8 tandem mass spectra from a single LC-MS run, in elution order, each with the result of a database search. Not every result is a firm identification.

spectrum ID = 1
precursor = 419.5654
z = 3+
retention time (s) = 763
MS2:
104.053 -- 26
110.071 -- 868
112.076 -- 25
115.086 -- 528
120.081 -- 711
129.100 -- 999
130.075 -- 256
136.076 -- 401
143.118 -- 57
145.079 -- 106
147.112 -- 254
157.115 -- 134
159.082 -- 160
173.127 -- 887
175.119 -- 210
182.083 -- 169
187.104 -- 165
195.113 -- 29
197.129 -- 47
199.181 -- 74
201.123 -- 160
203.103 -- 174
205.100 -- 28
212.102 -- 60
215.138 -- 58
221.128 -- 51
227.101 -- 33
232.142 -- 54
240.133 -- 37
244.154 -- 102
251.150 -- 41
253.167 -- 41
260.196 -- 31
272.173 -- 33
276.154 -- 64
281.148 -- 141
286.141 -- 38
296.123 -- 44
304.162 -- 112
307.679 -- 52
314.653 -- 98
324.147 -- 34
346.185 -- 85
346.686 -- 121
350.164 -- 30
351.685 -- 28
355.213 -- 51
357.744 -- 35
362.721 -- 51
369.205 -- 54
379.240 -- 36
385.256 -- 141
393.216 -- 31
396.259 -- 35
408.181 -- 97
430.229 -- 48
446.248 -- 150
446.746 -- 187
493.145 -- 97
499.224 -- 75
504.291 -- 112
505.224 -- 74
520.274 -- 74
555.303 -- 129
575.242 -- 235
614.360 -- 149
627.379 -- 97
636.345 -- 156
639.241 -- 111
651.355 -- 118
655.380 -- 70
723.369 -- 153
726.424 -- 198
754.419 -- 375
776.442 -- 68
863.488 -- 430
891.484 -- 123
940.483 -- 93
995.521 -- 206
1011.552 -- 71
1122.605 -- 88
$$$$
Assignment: KNLRNQHSEK isolated at M+3 55%; alternatively none of these 45%
Assigned peaks: 147.112: y1, 276.154: y2, 314.653: y5²⁺, 754.419: b6, 891.484: b7, 446.248: b7²⁺, 129.100: y1-H2O, 369.205: b6-NH3²⁺, 863.488: a7, 110.071: imm(H), 446.746: b7²⁺ iso1

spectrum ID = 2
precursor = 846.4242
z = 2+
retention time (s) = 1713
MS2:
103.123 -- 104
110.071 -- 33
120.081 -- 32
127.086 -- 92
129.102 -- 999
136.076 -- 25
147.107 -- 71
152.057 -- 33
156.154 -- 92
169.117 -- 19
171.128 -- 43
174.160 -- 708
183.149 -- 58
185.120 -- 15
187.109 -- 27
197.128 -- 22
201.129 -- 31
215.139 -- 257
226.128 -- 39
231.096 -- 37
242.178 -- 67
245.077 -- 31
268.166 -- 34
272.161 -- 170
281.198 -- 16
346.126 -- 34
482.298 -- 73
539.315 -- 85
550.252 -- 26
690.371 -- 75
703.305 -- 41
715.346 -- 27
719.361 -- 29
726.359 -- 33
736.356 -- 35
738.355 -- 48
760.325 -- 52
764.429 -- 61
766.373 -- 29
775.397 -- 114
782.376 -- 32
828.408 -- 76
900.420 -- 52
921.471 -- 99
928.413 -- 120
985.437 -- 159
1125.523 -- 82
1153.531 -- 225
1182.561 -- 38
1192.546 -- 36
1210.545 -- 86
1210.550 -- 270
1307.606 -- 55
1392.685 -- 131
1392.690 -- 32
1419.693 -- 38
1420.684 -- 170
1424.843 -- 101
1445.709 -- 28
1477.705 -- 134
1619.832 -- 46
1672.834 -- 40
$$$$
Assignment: SGDRGETGPAGPAGPIGPV 99%
Intensity explained: 33%
Assigned peaks: 215.139: y2, 272.161: y3, 482.298: y5, 539.315: y6, 764.429: y9, 703.305: b7, 760.325: b8, 928.413: b10, 985.437: b11, 1153.531: b13, 1210.545: b14, 1307.606: b15, 1420.684: b16, 1477.705: b17, 197.128: y2-H2O, 1192.546: b14-H2O, 900.420: a10, 1125.523: a13, 1392.690: a16, 268.166: int GPI

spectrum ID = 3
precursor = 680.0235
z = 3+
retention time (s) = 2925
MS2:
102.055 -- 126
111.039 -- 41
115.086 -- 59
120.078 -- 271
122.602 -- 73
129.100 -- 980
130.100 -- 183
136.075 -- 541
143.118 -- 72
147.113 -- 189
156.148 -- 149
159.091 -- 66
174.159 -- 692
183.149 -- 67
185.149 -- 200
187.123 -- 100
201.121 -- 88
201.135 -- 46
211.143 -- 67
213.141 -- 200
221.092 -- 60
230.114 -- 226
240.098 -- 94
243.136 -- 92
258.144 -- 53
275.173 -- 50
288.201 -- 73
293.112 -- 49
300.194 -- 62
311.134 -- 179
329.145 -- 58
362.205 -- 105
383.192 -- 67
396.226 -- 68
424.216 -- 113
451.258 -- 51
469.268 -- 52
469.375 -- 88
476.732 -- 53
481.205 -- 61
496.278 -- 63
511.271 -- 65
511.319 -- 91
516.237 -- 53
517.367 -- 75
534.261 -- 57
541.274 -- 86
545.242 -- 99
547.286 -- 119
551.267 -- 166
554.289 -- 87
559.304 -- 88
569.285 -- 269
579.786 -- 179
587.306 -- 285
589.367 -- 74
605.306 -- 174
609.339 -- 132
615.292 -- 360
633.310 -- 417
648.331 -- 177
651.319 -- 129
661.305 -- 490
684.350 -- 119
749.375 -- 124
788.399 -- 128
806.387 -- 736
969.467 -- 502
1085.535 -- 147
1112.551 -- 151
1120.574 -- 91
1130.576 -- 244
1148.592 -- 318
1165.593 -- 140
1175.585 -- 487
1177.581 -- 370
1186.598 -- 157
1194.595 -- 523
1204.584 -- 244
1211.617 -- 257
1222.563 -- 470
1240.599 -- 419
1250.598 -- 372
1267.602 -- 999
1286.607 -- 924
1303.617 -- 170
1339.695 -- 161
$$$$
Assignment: EQAILELGTIYGTTGQSQK isolated at M+1 99%
Intensity explained: 29%
Assigned peaks: 147.113: y1, 275.173: y2, 362.205: y3, 547.286: y5, 648.331: y6, 749.375: y7, 806.387: y8, 969.467: y9, 1240.599: y12, 329.145: b3, 684.350: b6, 129.100: y1-H2O, 258.144: y2-NH3, 788.399: y8-H2O, 1165.593: y11-H2O, 240.098: b2-H2O, 311.134: b3-H2O, 424.216: b4-H2O, 102.055: a1, 230.114: a2, 136.075: imm(Y)

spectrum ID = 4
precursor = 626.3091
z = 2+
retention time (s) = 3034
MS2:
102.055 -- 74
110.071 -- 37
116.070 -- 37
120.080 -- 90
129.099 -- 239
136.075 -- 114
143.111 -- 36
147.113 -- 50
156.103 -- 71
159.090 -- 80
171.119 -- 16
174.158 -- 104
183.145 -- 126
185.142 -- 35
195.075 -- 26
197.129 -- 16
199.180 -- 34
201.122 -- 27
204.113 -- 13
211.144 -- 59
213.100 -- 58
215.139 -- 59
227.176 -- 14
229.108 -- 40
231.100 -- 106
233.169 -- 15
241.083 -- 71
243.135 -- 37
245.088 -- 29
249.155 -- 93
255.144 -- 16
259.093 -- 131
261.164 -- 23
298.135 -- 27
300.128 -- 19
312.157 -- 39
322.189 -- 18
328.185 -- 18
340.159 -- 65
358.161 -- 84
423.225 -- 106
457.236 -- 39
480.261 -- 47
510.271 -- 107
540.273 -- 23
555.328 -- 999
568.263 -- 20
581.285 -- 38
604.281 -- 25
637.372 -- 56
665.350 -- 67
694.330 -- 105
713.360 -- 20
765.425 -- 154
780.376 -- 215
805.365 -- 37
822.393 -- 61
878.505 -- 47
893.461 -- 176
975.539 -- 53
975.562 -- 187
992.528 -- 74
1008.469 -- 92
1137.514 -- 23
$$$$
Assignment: EEVLDEIFEK isolated at M+1 99%
Intensity explained: 26%
Assigned peaks: 147.113: y1, 423.225: y3, 665.350: y5, 780.376: y6, 893.461: y7, 992.528: y8, 259.093: b2, 358.161: b3, 241.083: b2-H2O, 568.263: b5-H2O, 102.055: a1, 231.100: a2, 328.185: int VLD, 120.080: imm(F)

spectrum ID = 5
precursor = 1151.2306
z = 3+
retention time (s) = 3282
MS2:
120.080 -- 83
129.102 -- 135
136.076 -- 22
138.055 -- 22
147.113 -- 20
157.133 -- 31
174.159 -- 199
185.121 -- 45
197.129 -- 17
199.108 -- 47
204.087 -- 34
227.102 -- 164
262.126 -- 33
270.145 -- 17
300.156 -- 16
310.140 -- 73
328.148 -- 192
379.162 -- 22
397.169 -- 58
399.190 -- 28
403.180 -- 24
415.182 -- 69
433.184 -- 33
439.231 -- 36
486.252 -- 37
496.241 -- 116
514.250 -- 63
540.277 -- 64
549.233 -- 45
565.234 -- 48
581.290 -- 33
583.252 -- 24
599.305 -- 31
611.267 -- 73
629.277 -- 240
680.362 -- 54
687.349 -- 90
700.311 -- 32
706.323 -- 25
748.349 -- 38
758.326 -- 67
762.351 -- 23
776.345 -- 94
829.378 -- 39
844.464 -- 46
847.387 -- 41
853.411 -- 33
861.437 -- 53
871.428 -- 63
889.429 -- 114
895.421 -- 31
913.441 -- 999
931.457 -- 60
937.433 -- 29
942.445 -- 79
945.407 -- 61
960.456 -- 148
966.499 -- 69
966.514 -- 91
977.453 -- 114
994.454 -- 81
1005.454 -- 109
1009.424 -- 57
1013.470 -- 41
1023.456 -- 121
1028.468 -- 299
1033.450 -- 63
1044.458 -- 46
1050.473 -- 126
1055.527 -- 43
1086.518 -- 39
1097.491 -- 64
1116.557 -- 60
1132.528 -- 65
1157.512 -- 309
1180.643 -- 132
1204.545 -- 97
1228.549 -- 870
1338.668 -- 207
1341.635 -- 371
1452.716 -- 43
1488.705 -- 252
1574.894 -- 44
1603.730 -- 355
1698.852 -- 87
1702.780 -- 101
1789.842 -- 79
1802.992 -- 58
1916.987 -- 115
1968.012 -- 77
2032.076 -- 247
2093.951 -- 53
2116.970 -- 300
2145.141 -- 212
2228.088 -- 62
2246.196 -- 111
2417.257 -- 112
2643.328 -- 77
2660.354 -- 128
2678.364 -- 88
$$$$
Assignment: LKAEPGFIFFIAPETSVDFIAEDPEFTTYR isolated at M+1 90%
Intensity explained: 51%
Assigned peaks: 439.231: y3, 540.277: y4, 687.349: y5, 913.441: y7, 1028.468: y8, 1157.512: y9, 1228.549: y10, 1341.635: y11, 1488.705: y12, 1603.730: y13, 1702.780: y14, 1789.842: y15, 895.421: y15²⁺, 2116.970: y18, 262.126: y4-NH3²⁺, 937.433: y16-NH3²⁺, 1050.473: y18-NH3²⁺, 199.108: int EP-CO, 227.102: int EP, 310.140: int PET-H2O, 328.148: int PET, 399.190: int APET, 403.180: int TSVD, 415.182: int PETS, 514.250: int PETSV, 629.277: int PETSVD, 120.080: imm(F), 136.076: imm(Y)

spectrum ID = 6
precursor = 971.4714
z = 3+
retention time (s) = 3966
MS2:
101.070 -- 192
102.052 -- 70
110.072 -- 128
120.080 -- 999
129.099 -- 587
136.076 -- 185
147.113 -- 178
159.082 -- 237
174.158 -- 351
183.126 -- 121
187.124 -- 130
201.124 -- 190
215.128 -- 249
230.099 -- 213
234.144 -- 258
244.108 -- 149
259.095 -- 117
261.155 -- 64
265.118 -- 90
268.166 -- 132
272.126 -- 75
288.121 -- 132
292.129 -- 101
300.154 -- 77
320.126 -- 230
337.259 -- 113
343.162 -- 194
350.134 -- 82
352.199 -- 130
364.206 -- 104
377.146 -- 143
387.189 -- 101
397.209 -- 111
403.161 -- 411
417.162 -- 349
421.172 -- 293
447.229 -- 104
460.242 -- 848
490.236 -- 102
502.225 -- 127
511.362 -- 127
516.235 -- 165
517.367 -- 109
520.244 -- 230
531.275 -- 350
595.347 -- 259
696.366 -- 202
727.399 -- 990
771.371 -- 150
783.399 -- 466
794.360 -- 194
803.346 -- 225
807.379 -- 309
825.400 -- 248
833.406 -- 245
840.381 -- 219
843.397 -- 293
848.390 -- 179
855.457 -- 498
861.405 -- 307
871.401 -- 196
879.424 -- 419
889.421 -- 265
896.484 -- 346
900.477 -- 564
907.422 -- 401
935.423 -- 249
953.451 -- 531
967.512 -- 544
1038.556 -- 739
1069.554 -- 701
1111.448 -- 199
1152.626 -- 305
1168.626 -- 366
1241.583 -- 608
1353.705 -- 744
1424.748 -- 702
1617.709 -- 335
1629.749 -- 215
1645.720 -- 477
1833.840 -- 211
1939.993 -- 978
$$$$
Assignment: EYQVSDDGVNFDNFLVVDGAPVAPESK isolated at M+1 75%; alternatively EYQVSDDGVNFDN(deam)FLVVDGAPVAPESK 5%; alternatively EYQVSDDGVN(deam)FDNFLVVDGAPVAPESK 5%
Either deamidation, or the instrument picked a heavier isotope.
Assigned peaks for the first candidate: 147.113: y1, 234.144: y2, 460.242: y4, 531.275: y5, 727.399: y7, 364.206: y7²⁺, 855.457: y9, 1069.554: y11, 1168.626: y12, 421.172: b3, 520.244: b4, 953.451: y10-NH3, 403.161: b3-H2O, 502.225: b4-H2O, 265.118: a2, 268.166: int APV, 272.126: int DGV, 343.162: int VDGA, 377.146: int NFD, 397.209: int VAPE, 417.162: int VSDD, 101.070: imm(Q), 120.080: imm(F), 136.076: imm(Y)

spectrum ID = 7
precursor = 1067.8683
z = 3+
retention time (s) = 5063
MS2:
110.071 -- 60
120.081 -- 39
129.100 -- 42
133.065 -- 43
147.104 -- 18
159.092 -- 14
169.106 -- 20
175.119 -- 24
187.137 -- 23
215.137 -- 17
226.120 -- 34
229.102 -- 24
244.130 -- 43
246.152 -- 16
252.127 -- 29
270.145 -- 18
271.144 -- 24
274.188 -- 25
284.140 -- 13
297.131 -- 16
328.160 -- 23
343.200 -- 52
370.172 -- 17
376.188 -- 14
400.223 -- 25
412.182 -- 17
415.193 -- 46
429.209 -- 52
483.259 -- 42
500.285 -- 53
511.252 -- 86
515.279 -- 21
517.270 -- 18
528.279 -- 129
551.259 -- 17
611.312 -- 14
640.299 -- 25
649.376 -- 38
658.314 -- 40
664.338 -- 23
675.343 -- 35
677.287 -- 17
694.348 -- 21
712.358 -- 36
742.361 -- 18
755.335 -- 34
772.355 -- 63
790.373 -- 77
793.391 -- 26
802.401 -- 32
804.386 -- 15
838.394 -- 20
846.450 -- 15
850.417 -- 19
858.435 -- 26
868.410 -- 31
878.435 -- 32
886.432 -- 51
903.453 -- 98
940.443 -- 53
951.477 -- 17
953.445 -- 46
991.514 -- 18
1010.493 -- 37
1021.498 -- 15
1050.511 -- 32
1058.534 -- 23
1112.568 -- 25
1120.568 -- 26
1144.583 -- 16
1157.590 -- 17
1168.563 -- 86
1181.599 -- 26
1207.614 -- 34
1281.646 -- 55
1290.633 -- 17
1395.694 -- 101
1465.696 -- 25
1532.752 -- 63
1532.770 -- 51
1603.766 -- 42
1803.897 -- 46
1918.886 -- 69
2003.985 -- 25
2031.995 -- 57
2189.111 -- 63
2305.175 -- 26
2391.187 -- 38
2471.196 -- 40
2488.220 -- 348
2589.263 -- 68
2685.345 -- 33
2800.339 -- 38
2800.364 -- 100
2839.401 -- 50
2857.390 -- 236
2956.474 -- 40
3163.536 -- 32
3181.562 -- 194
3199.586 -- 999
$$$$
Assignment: DKVGPNTPSDAVSQSIAHNLVEFFENEVR isolated at M+2 99%
Intensity explained: 60%
Assigned peaks: 175.119: y1, 274.188: y2, 517.270: y4, 793.391: y6, 940.443: y7, 1168.563: y9, 1281.646: y10, 1395.694: y11, 1532.752: y12, 1603.766: y13, 802.401: y13²⁺, 1803.897: y15, 2189.111: y19, 2391.187: y21, 2488.220: y22, 2589.263: y23, 2800.364: y25, 2857.390: y26, 2956.474: y27, 244.130: b2, 343.200: b3, 400.223: b4, 611.312: b6, 712.358: b7, 1181.599: b12, 742.361: b15²⁺, 2031.995: b20, 850.417: y14-NH3²⁺, 1050.511: y18-H2O²⁺, 2471.196: y22-NH3, 2839.401: y26-H2O, 226.120: b2-H2O, 694.348: b7-H2O, 878.435: b9-H2O, 1465.696: b15-H2O, 790.373: b16-NH3²⁺, 3199.586: p, 370.172: int GPNT, 376.188: int VEF, 110.071: imm(H), 120.081: imm(F)

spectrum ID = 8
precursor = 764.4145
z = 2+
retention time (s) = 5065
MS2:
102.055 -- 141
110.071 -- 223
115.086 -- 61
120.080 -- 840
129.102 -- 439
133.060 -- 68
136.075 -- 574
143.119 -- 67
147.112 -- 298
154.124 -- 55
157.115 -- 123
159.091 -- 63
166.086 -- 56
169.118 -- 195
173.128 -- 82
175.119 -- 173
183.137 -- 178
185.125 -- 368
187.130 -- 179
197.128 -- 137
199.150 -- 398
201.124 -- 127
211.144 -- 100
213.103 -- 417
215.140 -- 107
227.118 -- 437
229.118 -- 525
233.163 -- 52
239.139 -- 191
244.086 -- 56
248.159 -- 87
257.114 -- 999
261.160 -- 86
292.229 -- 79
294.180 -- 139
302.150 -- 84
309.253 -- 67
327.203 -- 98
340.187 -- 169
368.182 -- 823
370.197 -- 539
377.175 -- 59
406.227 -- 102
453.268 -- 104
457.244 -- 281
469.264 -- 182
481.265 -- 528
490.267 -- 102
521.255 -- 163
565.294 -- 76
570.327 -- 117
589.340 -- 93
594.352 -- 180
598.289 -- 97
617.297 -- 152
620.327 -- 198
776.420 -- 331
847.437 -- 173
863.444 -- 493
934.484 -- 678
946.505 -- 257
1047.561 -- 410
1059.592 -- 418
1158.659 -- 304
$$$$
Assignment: (fo)-IPELLASGVVDSATK 90%
Intensity explained: 35%
Assigned peaks: 147.112: y1, 248.159: y2, 406.227: y4, 521.255: y5, 620.327: y6, 776.420: y8, 863.444: y9, 934.484: y10, 1047.561: y11, 239.139: b2, 368.182: b3, 481.265: b4, 594.352: b5, 129.102: y1-H2O, 211.144: a2, 340.187: a3, 453.268: a4, 102.055: imm(E)

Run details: The peptides come from proteins digested with trypsin.